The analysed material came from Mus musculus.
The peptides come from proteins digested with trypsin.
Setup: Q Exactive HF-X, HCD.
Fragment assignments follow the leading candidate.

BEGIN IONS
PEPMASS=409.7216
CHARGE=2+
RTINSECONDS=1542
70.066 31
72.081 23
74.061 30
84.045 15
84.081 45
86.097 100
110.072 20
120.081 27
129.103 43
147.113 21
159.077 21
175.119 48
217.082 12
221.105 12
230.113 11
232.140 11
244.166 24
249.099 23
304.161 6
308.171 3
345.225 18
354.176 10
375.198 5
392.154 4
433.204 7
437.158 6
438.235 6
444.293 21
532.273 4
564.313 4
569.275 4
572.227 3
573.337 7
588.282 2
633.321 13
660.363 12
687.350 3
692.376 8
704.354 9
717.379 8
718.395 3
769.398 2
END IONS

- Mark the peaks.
  86.10 (imm(L/I)), 175.12 (y1), 74.06 (a1), 72.08 (imm(V)), 159.08 (b2), 444.29 (y4), 345.23 (y3), 84.05 (imm(E-H2O)), 660.36 (y6), 217.08 (int. SE), 232.14 (y2), 573.34 (y5)

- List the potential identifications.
  TGSEVIGR (confidence 0.99)